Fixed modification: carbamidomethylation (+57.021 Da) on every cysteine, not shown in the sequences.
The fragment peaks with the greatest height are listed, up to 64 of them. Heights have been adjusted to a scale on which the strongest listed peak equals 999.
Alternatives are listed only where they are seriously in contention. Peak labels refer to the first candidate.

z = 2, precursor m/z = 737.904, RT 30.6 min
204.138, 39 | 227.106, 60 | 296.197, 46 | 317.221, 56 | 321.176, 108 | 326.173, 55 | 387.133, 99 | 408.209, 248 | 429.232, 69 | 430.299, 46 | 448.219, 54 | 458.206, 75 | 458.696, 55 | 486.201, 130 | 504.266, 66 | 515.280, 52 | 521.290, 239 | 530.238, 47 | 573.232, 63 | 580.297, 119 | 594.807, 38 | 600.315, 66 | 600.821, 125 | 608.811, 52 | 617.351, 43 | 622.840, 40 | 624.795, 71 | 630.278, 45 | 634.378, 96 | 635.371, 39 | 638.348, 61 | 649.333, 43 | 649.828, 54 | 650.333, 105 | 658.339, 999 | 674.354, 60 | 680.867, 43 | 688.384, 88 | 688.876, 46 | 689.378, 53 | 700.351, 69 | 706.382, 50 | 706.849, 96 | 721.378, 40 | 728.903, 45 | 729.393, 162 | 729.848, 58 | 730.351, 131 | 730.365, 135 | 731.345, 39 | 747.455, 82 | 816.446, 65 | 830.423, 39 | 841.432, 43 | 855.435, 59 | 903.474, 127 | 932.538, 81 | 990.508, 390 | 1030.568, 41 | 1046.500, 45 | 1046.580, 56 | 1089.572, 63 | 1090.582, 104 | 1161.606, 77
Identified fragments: 296.197 [b(3)-H2O], 321.176 [y(3)], 408.209 [y(4)], 429.232 [b(4)], 504.266 [y(5)-NH3], 515.280 [y(10)-NH3++], 521.290 [y(5)], 617.351 [y(6)-NH3], 634.378 [y(6)], 728.903 [parent-H2O++], 729.393 [parent-NH3++], 747.455 [y(7)], 841.432 [b(8)], 932.538 [y(9)], 1046.580 [y(10)], 1161.606 [y(11)]
Candidate: VTLDNGQLLISSSK (prob. 0.99)
Modified residues: none
Elemental formula: C63H111N17O23
Calculated monoisotopic mass: 1473.8039 Da
Share of listed intensity explained: 25%
Residues the ladder does not order: V1-L3, G6-Q7, S12-K14

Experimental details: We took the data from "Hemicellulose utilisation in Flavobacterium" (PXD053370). Taxon: Flavobacterium sp. F52. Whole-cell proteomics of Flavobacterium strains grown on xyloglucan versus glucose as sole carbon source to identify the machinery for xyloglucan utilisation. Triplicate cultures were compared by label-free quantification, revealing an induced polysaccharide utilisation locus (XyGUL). Experimental condition: strain: DSM2064 (UW101); material: whole cells; medium: minimal A medium with xyloglucan. Proteolytic enzyme: trypsin. The instrument in this experiment was Orbitrap Fusion.